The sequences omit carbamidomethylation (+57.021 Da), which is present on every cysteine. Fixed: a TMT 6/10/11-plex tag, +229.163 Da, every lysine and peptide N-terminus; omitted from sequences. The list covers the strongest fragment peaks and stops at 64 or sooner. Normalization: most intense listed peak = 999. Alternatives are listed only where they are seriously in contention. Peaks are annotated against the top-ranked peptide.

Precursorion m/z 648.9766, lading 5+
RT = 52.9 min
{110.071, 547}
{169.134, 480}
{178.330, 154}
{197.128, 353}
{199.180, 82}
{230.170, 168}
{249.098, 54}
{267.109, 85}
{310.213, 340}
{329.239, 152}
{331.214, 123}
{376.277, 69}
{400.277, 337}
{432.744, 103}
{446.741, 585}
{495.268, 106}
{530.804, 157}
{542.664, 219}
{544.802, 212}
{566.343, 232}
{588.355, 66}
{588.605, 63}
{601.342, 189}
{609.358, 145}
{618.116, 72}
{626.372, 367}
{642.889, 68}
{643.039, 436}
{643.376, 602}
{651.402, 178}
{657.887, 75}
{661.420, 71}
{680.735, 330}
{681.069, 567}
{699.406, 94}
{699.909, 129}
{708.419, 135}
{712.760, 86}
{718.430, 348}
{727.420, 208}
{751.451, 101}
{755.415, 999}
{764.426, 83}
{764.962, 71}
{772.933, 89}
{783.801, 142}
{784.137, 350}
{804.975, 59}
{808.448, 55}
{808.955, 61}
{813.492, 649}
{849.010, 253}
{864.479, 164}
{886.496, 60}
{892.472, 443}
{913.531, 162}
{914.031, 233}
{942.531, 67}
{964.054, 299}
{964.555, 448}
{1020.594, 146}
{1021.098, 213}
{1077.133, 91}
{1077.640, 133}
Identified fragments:
y1 +K 376.277
y3 +RE 661.420
y3^2+ 331.214
y7^2+ 651.402
y9^2+ +LN 764.962
y10^2+ +P 813.492
y10^3+ 542.664
y11^2+ +A 849.010
y11^3+ 566.343
y12^3+ +E 609.358
y13^2+ +T 964.054
y13^3+ 643.039
y14^2+ +L 1020.594
y14^3+ 680.735
y15^2+ +L 1077.133
y15^3+ 718.430
y16^3+ +V 751.451
y17^3+ +P 783.801
b1 +V 329.239
b2 +A 400.277
b4 +PE 626.372
b5 +E 755.415
b6 +H 892.472
b6^2+ 446.741
b7^2+ +P 495.268
b8^2+ +V 544.802
b9^2+ +L 601.342
b10^2+ +L 657.887
b12^2+ +TE 772.933
b13^2+ +A 808.448
y7-NH3^2+ 642.889
y8-NH3^2+ 699.909
y10-NH3^2+ 804.975
b11-H2O^2+ 699.406
a5 727.420
a6 864.479
PV-CO internal 169.134
PV internal 197.128
EH-H2O internal 249.098
EH internal 267.109
PVL internal 310.213
immonium H 110.071
intact tag 230.170
y13^3+ iso1 643.376
y14^3+ iso1 681.069
y17^3+ iso1 784.137
b13^2+ iso1 808.955
y13^2+ iso1 964.555
y14^2+ iso1 1021.098
y15^2+ iso1 1077.640
Peptide candidates: {"VAPEEHPVLLTEAPLNPKAN[Deamidated]REK": 0.98}
PTMs: deamidation on N20; Elemental formula: C137[13C]12H245N34[15N]3O42; Error: -0.6 ppm; Share of listed intensity explained: 89%; Bonds covered: 16 of 22; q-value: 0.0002; Precursor neutral mass: 3239.847 Da; Order taken from the database: P3-E4, L15-N16, P17-N20, R21-E22

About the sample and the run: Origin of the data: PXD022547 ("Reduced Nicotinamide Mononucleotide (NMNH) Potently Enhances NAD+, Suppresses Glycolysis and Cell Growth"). Source species: Homo sapiens. Recorded for this sample: material: cultured cells. Proteolysis was carried out with trypsin. Acquired on Orbitrap Fusion Lumos with HCD.